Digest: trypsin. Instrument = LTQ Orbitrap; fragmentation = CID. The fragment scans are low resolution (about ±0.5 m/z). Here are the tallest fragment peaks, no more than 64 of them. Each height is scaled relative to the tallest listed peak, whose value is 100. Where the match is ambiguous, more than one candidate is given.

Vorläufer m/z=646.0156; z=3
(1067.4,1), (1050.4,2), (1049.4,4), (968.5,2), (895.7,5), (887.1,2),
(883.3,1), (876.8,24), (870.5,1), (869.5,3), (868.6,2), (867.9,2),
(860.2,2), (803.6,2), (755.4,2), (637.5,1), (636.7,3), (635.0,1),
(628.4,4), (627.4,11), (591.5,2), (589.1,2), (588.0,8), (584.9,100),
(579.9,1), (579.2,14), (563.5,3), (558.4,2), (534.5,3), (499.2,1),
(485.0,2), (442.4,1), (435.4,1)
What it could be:
#1 LAPQKDWEVNQPAQLAK	0.99
Modifications: none; Molecular formula: C87H138N24O26; Share of listed intensity explained: 72%; Observed mass: 1935.025 Da; Stretches of unproven order: L1-A2, P3-V9, P12-L15
Peak annotations:
| m/z | ion |
|---|---|
| 584.9 | y15+++ |
| 876.8 | y15++ |
| 627.4 | y6 |
| 895.7 | b16++ |
| 628.4 | y6 iso1 |
| 869.5 | y8 |
| 534.5 | b9++ |
| 860.2 | b15++ |
| 755.4 | y7 |
| 870.5 | y8 iso1 |